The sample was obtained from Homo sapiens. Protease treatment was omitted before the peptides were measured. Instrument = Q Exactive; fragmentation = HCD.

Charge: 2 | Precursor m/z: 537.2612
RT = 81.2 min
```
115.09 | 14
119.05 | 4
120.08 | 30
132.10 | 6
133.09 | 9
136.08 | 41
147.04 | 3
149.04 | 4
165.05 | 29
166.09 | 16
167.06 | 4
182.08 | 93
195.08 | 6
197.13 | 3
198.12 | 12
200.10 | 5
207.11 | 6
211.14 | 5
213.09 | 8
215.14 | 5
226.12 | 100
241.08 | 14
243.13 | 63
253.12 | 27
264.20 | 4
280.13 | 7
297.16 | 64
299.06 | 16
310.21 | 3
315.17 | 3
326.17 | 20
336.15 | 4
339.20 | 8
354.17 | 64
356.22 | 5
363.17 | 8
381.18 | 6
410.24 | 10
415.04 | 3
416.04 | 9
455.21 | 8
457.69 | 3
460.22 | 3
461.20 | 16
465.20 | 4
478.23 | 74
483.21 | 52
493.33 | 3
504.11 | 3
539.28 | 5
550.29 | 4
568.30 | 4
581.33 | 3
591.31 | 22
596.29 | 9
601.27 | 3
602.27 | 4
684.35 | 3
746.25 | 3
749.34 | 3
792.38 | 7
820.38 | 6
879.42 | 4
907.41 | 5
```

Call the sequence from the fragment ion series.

For the precursor at m/z 537.2612 in charge state 2+, the neutral mass is 1072.508 Da.

Starting from water plus a proton (19.018), the y series reads from the C-terminus:
y1 182.08: +163.06 = Y
y2 253.12: +71.04 = A
y3 381.18: +128.06 = Q
y4 478.23: +97.05 = P
y5 591.31: +113.08 = L/I
The gap from the last y ion to the whole peptide (MH+) is 482.21, which corresponds to an unread stretch

b ladder, read from the N-terminal end, beginning with a proton (1.007):
b2 241.08: +240.07 = a gap that fits C + H (order open)
b3 354.17: +113.09 = L/I
b4 483.21: +129.04 = E
b5 596.29: +113.08 = L/I

So far the sequence reads {240.07}LELPQAY, with masses in place of the unread parts. L = Leu or Ile.

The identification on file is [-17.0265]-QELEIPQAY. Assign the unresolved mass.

Gap 240.07 -> [-17.0265]-QE (240.075)
Calculated mass 1072.508 Da; observed 1072.508 Da.

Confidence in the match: 99%
Assigned peaks:
182.08,y1
253.12,y2
381.18,y3
478.23,y4
591.31,y5
241.08,b2
354.17,b3
483.21,b4
596.29,b5
363.17,y3-H2O
460.22,y4-H2O
461.20,y4-NH3
336.15,b3-H2O
465.20,b4-H2O
213.09,a2
326.17,a3
455.21,a4
568.30,a5
198.12,int(PQ-CO)
200.10,int(QA)
211.14,int(IP)
215.14,int(EL-CO)
226.12,int(PQ)
243.13,int(EL)
297.16,int(PQA)
339.20,int(IPQ)
356.22,int(LEI)
410.24,int(IPQA)
136.08,Y immonium